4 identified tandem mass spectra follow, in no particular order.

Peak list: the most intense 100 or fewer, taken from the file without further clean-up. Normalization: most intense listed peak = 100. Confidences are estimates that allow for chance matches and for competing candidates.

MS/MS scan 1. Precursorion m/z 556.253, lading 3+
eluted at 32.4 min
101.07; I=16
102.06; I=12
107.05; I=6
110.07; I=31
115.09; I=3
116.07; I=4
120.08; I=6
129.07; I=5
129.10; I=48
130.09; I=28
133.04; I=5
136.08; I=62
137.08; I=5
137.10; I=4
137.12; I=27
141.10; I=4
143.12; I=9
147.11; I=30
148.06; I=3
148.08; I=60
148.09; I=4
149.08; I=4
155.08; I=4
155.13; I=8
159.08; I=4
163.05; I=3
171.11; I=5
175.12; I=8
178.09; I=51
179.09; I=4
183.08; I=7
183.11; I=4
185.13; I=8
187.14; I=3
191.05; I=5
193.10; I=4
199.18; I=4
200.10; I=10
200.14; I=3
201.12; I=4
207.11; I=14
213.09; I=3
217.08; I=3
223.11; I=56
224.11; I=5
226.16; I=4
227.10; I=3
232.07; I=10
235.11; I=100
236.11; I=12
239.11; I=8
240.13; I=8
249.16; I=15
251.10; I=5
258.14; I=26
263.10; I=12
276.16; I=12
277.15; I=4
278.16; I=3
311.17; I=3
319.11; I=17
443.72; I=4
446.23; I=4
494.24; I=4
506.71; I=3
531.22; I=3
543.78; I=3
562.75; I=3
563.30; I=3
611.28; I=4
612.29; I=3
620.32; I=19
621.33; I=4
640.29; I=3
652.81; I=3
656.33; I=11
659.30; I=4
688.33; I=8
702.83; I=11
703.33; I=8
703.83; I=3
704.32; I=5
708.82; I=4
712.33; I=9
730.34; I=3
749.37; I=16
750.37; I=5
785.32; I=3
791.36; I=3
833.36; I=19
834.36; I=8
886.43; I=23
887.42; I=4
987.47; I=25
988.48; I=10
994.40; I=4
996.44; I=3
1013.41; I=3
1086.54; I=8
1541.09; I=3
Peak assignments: 147.11 [y1], 276.16 [y2], 563.30 [y5], 620.32 [y6], 749.37 [y7], 886.43 [y8], 443.72 [y8^2], 987.47 [y9], 494.24 [y9^2], 1086.54 [y10], 543.78 [y10^2], 129.10 [y1-18], 130.09 [y1-17], 258.14 [y2-18], 178.09 [a1], 101.07 [immonium Q], 102.06 [immonium E], 110.07 [immonium H], 133.04 [immonium C(cam)], 136.08 [immonium Y], 137.08 [immonium Y isotope], 179.09 [a1 isotope], 621.33 [y6 isotope], 750.37 [y7 isotope], 887.42 [y8 isotope]
Possible sequences:
1. (+42.01)-YSC(+57.02)QVTHEGSTVEK [secure, 99%]
Bond coverage: 8 of 13
Neutral mass: 1665.737 Da
Stretches of unproven order: Y1-Q4, S10-V12

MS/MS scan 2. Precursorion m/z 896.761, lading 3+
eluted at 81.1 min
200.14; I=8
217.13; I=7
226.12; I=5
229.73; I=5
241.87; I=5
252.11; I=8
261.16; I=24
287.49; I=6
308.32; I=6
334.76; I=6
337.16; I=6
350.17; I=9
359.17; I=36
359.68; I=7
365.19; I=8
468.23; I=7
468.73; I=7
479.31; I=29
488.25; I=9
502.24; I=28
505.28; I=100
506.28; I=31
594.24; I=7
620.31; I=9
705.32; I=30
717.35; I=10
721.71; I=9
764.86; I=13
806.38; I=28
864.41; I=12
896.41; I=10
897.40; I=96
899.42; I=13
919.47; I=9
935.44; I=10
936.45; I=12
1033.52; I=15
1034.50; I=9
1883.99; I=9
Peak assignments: 261.16 [y2], 505.28 [y4], 620.31 [y5], 806.38 [y6], 919.47 [y7], 1033.52 [y8], 252.11 [b2], 365.19 [b3], 502.24 [b4], 717.35 [b6], 359.17 [b6^2], 864.41 [b7], 935.44 [b8], 468.23 [b8^2], 705.32 [b14^2], 488.25 [y4-17], 350.17 [b6-18^2], 359.68 [b6^2 isotope], 468.73 [b8^2 isotope], 506.28 [y4 isotope], 936.45 [b8 isotope]
Possible sequences:
1. HNIHNTFATGGSDGFVNIWDPFNK [secure, 99%]
Bond coverage: 13 of 23
Neutral mass: 2687.261 Da
Stretches of unproven order: H1-N2, N5-T6, T9-G14, F15-V16, P21-F22, N23-K24

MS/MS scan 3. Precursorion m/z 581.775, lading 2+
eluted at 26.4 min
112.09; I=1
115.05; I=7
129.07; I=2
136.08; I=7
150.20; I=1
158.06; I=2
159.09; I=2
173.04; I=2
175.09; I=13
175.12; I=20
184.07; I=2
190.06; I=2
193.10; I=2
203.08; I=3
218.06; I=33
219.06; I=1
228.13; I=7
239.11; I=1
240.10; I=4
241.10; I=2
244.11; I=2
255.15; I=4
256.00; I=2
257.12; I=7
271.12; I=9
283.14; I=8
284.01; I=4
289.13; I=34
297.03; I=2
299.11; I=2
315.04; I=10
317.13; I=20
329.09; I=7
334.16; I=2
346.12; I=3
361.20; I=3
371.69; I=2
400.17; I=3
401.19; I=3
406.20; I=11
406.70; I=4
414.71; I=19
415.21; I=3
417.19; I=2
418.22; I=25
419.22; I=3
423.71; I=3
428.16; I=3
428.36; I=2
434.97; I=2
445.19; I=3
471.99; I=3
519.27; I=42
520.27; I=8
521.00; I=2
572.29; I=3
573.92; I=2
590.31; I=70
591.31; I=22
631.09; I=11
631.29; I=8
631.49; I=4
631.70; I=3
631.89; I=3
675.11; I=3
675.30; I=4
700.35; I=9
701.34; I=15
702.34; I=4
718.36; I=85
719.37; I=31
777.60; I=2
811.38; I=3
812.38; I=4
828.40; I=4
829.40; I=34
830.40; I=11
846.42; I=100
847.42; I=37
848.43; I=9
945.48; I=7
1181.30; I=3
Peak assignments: 175.12 [y1], 361.20 [y2], 418.22 [y3], 519.27 [y4], 590.31 [y5], 718.36 [y6], 846.42 [y7], 423.71 [y7^2], 945.48 [y8], 218.06 [b2], 317.13 [b3], 445.19 [b4], 401.19 [y3-17], 572.29 [y5-18], 700.35 [y6-18], 829.40 [y7-17], 414.71 [y7-18^2], 299.11 [b3-18], 428.16 [b4-17], 190.06 [a2], 289.13 [a3], 417.19 [a4], 228.13 [int(VQ)], 244.11 [int(GW)], 257.12 [int(QQ)], 112.09 [immonium R-17], 159.09 [immonium W], 219.06 [b2 isotope], 415.21 [y7-18^2 isotope], 419.22 [y3 isotope], 520.27 [y4 isotope], 591.31 [y5 isotope], 719.37 [y6 isotope], 830.40 [y7-17 isotope], 847.42 [y7 isotope], 848.43 [y7 2nd isotope]
Possible sequences:
1. GC(+57.02)VQQATGWR [secure, 99%]
Bond coverage: 8 of 9
Neutral mass: 1161.535 Da
Stretches of unproven order: G1-C2

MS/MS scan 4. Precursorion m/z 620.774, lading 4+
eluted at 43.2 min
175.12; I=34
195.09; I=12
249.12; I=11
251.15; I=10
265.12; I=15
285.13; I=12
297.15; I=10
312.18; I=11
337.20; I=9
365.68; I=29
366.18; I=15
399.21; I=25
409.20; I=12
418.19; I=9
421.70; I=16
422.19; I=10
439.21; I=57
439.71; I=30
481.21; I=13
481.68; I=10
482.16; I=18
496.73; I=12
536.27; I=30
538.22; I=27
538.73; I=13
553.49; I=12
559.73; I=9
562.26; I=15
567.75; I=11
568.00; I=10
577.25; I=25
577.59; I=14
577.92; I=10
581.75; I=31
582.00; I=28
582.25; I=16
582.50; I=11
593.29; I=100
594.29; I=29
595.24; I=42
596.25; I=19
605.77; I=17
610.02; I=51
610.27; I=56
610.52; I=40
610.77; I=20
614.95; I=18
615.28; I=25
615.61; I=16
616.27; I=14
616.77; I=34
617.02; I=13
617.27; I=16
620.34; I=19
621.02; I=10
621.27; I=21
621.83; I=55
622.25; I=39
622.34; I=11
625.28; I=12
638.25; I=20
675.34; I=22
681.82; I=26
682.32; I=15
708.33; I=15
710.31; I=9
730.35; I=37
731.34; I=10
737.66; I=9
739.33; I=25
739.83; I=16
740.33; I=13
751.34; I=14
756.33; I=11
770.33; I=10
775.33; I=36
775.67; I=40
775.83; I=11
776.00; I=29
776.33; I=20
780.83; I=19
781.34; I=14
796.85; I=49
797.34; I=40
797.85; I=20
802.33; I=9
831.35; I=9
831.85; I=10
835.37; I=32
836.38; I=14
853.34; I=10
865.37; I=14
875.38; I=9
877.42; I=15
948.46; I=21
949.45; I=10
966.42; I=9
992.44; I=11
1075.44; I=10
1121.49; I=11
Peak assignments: 175.12 [y1], 312.18 [y2], 399.21 [y3], 536.27 [y4], 593.29 [y5], 297.15 [y5^2], 730.35 [y6], 365.68 [y6^2], 877.42 [y7], 439.21 [y7^2], 992.44 [y8], 496.73 [y8^2], 1121.49 [y9], 625.28 [y10^2], 681.82 [y11^2], 739.33 [y12^2], 796.85 [y13^2], 865.37 [y14^2], 577.25 [y14^3], 614.95 [y15^3], 756.33 [y19^3], 775.33 [y20^3], 581.75 [y20^4], 638.25 [b6], 751.34 [b7], 559.73 [b10^2], 616.27 [b11^2], 802.33 [b14^2], 616.77 [y10-17^2], 195.09 [int(GH)], 251.15 [int(LH)], 285.13 [int(FH)], 366.18 [int(DLH)], 481.21 [int(HDDL)], 439.71 [y7^2 isotope], 577.59 [y14^3 isotope], 577.92 [y14^3 2nd isotope], 582.00 [y20^4 isotope], 582.25 [y20^4 2nd isotope], 582.50 [y20^4 3rd isotope], 594.29 [y5 isotope], 615.28 [y15^3 isotope], 615.61 [y15^3 2nd isotope], 617.27 [y10-17^2 isotope], 682.32 [y11^2 isotope], 739.83 [y12^2 isotope], 740.33 [y12^2 2nd isotope], 775.67 [y20^3 isotope], 797.34 [y13^2 isotope], 797.85 [y13^2 2nd isotope]
Possible sequences:
1. (+43.01)-LGGHDDLHDDLQEDFHGHSHR [secure, 99%]
Bond coverage: 17 of 20
Neutral mass: 2479.067 Da
Stretches of unproven order: G3-D6

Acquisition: The sample was prepared from Homo sapiens. Fragmented by HCD.